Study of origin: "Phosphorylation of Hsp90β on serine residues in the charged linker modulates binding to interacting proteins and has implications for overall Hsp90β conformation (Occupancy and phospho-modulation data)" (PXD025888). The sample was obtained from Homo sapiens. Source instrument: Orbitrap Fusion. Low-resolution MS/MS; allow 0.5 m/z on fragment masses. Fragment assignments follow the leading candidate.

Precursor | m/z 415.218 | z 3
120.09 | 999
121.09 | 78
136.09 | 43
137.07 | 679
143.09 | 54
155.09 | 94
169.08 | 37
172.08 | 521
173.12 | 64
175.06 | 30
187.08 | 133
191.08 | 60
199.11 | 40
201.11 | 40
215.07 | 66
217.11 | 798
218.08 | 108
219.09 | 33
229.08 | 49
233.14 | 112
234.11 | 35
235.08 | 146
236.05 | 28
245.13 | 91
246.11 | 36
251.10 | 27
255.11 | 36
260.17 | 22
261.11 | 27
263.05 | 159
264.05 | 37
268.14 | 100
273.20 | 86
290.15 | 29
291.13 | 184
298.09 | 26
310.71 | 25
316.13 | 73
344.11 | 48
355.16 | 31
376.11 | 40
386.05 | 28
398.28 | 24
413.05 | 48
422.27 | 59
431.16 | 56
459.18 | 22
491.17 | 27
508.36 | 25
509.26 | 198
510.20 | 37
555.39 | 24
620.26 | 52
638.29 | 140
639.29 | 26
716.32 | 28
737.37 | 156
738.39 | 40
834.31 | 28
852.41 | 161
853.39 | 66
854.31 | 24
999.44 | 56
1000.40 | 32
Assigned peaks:
y1	155.09
y2	291.13
y3	422.27
y4	509.26
y4^2	255.11
y5	638.29
y6	737.37
y7	852.41
y8	999.44
b2	245.13
y1-18	137.07
y2-18	273.20
y5-18	620.26
a2	217.11
imm. F	120.09
y4 13C	510.20
y5 13C	639.29
y6 13C	738.39
y7 13C	853.39
y8 13C	1000.40
Candidate peptides:
1. MIFDVESMK[+8.0142]K[+8.0142] 0.99
Intensity explained: 60% | Protein: Poly [ADP-ribose] polymerase 1 (PARP1, P09874) | Protein positions: 675-684 | Taxon: Homo sapiens | Residues the ladder does not order: M1-I2